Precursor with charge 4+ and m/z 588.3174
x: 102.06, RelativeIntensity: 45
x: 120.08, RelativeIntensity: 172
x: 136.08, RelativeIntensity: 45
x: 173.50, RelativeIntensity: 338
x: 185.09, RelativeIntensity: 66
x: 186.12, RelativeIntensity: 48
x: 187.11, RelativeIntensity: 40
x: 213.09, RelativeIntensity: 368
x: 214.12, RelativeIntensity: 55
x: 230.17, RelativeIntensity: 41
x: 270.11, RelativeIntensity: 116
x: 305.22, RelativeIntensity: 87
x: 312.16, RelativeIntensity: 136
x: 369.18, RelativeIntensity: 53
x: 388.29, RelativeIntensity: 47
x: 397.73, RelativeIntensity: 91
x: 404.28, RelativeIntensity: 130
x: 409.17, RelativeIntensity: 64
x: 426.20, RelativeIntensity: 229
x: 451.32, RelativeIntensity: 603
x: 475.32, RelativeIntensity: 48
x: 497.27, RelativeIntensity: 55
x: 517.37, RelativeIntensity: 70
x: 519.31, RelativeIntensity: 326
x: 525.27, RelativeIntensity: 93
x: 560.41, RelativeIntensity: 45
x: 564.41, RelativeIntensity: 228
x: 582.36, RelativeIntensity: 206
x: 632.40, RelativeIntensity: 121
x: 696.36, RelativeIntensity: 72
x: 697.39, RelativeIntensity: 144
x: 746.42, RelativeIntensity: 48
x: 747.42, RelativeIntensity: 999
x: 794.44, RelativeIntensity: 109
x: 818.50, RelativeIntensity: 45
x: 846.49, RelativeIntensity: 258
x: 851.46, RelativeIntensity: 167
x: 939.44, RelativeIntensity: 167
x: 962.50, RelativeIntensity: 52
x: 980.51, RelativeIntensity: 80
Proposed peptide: (tmtpro)-VDIDVPDVNVEGPDMK(tmtpro)
Confidence in the match: 0.99
Monoisotopic mass: 2349.2383 Da | Precursor mass error: +0.9 ppm | From protein: AHNAK nucleoprotein (Ahnak, E9Q616) | Protein positions: 4594-4609
Matched peaks: 102.06 imm(E); 185.09 internal PD-CO; 186.12 internal VN-CO; 213.09 internal PD; 214.12 internal VN; 270.11 internal GPD; 305.22 whole tag; 312.16 internal DVP; 397.73 y(4)++; 404.28 b(1); 426.20 internal PDVN; 451.32 y(1); 519.31 b(2); 525.27 internal PDVNV; 582.36 y(2); 632.40 b(3); 697.39 y(3); 747.42 b(4); 794.44 y(4); 818.50 a(5); 846.49 b(5); 851.46 y(5); 962.50 y(6)-H2O; 980.51 y(6)

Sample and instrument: Derived from Mus musculus. Enzyme used for proteolysis: trypsin. Tandem mass spectra were obtained on Orbitrap Fusion by means of HCD fragmentation.